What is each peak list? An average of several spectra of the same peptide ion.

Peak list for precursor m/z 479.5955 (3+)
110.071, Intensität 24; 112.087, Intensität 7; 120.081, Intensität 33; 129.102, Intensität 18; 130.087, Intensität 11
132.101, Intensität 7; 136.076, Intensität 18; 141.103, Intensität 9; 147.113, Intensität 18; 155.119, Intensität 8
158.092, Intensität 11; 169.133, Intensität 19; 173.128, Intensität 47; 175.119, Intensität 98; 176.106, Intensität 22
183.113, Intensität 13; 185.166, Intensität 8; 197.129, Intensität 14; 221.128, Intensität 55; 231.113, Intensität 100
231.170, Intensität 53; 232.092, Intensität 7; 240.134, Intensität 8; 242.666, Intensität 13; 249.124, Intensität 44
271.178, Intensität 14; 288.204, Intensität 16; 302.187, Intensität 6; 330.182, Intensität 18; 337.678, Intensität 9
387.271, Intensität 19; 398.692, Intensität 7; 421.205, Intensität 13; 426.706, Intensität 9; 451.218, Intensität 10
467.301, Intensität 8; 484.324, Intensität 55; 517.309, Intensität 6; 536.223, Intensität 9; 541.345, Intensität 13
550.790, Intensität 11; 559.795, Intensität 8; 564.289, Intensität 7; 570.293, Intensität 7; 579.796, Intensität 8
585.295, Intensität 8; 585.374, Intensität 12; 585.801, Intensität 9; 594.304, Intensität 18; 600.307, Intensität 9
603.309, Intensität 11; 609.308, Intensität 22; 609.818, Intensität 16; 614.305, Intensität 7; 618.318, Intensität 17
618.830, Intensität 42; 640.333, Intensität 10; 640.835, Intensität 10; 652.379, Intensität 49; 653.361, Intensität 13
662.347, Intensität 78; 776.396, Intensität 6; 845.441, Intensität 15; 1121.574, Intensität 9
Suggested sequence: LSGSVTVGETPVIR plus a sodium ion in place of a proton (+21.982 Da), site not determined
Certainty: 0.99
Protein match: PTS system glucose-specific EIIA component (crr, P69783)
Residues: 153-166
Protein's organism: Escherichia coli
Peak identities: 112.087 immonium R-NH3, 158.092 y1-NH3, 173.128 a2, 175.119 y1, 183.113 b2-H2O, 232.092 SGS internal, 240.134 b3-H2O, 242.666 y4(2+), 271.178 y2-NH3, 288.204 y2, 387.271 y3, 467.301 y4-NH3, 484.324 y4, 585.374 y5, 618.830 y12(2+), 662.347 y13(2+), 776.396 y7-NH3

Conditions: The sample comes from Escherichia coli. For these spectra the fragmentation method was HCD.